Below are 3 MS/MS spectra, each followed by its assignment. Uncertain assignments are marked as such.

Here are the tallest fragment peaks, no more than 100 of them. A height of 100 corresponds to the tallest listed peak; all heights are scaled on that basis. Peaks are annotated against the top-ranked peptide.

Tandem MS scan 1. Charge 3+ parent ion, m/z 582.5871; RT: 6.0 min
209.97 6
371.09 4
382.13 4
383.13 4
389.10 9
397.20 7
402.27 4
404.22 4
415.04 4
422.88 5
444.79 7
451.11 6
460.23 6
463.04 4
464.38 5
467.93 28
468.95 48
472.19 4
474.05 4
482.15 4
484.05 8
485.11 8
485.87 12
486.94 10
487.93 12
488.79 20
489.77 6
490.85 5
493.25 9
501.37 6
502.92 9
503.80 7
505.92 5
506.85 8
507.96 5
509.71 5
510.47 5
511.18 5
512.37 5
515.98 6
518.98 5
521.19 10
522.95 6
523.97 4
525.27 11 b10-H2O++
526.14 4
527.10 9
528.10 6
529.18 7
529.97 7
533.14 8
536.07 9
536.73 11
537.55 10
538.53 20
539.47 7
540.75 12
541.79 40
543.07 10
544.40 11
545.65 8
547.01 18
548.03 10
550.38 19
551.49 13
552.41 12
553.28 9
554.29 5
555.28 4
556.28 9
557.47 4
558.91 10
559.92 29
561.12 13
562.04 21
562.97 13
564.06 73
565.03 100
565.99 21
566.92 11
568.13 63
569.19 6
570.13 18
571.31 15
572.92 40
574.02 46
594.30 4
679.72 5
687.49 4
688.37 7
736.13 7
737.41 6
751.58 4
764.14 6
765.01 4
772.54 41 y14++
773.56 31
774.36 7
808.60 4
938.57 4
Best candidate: ISSC[+57.0215]SDESSNSNSSRK isolated at M+1
P(correct): 25%
Competing matches: something else, 75%

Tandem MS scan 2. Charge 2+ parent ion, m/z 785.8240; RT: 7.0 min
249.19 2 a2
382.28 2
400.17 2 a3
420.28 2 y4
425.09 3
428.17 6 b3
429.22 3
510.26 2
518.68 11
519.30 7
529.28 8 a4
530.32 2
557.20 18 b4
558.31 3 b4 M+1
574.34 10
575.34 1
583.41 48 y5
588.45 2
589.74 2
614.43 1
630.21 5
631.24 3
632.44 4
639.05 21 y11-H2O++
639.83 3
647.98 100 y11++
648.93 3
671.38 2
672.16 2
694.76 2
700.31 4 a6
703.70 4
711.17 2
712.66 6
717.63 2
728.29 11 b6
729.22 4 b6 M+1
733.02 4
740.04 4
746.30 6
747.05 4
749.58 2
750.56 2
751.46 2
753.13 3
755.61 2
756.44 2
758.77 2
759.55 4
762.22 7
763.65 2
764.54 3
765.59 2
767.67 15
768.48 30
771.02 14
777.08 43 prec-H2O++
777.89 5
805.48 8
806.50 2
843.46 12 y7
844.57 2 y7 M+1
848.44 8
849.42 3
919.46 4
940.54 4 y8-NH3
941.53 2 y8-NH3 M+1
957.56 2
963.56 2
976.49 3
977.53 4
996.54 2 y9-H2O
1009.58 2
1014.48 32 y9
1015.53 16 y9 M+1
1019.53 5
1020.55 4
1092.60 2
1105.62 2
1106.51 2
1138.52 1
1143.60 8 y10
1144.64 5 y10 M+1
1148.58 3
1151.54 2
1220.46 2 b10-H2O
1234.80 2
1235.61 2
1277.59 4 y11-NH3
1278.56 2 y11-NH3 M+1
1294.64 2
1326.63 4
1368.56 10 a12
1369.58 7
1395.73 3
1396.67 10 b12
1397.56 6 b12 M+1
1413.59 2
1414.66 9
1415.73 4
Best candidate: FEEEGNPYYSSAR plus a sodium ion in place of a proton (+21.982 Da), site not determined
P(correct): 90%

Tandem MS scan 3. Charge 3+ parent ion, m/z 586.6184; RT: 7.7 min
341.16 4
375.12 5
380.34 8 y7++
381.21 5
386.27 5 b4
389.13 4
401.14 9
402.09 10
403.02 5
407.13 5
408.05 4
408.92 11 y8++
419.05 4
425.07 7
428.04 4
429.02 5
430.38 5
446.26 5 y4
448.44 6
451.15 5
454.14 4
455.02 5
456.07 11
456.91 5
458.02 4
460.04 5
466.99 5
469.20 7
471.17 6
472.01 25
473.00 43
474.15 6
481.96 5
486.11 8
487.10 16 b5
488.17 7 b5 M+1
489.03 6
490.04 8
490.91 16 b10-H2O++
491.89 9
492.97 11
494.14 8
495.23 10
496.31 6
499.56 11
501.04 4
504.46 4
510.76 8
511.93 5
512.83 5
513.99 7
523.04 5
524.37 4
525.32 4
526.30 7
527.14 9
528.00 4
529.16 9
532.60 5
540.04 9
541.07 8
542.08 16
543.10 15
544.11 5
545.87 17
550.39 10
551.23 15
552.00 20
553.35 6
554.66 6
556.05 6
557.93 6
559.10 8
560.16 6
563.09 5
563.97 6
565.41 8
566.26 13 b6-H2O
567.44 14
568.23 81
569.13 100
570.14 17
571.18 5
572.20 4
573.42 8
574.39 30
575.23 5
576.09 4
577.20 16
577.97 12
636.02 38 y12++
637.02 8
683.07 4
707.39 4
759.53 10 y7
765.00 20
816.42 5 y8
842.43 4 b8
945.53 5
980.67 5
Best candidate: ADAQTPEEVGPSEASLR isolated at M+1
P(correct): 80%
Competing matches: something else, 20%

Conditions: The origin of the sample is Mus musculus. Enzymatic digestion was performed using trypsin. Fragment tolerance: 0.5 m/z.